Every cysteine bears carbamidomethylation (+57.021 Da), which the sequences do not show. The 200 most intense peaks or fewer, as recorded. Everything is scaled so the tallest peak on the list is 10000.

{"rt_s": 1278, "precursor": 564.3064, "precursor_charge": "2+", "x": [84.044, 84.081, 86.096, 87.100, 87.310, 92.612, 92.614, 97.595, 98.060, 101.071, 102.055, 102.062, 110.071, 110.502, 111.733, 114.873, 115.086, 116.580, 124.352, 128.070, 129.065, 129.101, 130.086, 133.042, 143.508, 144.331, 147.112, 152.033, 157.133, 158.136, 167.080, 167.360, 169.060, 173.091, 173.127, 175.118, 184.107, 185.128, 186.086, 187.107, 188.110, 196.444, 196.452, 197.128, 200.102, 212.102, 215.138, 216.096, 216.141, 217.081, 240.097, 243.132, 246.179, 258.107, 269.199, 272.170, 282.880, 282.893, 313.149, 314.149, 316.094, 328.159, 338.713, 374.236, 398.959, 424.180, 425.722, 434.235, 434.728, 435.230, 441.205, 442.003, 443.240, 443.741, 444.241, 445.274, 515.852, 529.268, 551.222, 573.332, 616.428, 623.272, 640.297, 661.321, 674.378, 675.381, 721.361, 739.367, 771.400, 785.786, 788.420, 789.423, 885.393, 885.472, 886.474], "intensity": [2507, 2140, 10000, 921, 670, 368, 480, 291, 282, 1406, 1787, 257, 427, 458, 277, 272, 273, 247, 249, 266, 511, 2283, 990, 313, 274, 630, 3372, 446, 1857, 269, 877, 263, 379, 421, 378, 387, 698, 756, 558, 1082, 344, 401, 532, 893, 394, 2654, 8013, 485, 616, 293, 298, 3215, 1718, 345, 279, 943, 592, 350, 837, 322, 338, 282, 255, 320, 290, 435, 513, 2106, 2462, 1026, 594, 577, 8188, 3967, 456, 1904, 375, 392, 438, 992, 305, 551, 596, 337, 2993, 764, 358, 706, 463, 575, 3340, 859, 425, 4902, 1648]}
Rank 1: LEPNTQAQVK
Estimated confidence: very strong, 99%
Modified residues: none | Theoretical neutral mass: 1126.5982 Da | Precursor mass error: +0.0 ppm | Matched intensity: 76% | Bonds covered: 8 of 9 | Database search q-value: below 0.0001 | Stretches of unproven order: L1-E2
Assigned peaks:
| m/z | ion |
|---|---|
| 84.044 | imm E-H2O |
| 84.081 | imm K-NH3 |
| 86.096 | imm L/I |
| 87.100 | imm L/I isotope |
| 101.071 | imm Q |
| 102.055 | imm E |
| 129.101 | y1-H2O |
| 130.086 | y1-NH3 |
| 147.112 | y1 |
| 184.107 | internal PN-CO |
| 200.102 | internal QA |
| 212.102 | internal PN |
| 215.138 | a2 |
| 216.096 | internal NT |
| 216.141 | a2 isotope |
| 243.132 | b2 |
| 246.179 | y2 |
| 313.149 | internal PNT |
| 314.149 | internal PNT isotope |
| 328.159 | internal QAQ |
| 374.236 | y3 |
| 434.235 | y8-H2O++ |
| 434.728 | y8-NH3++ |
| 435.230 | y8-NH3++ isotope |
| 441.205 | internal PNTQ |
| 443.240 | y8++ |
| 443.741 | y8++ isotope |
| 444.241 | y8++ 2nd isotope |
| 445.274 | y4 |
| 573.332 | y5 |
| 640.297 | internal PNTQAQ |
| 674.378 | y6 |
| 675.381 | y6 isotope |
| 771.400 | y7-NH3 |
| 788.420 | y7 |
| 789.423 | y7 isotope |
| 885.472 | y8 |
| 886.474 | y8 isotope |

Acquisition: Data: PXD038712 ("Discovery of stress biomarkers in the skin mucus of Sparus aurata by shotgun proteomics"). The material is from Sparus aurata. Sample details: material: skin mucus; treatment: hypoxia. Peptides were produced with trypsin as the protease. The spectra were recorded on Q Exactive.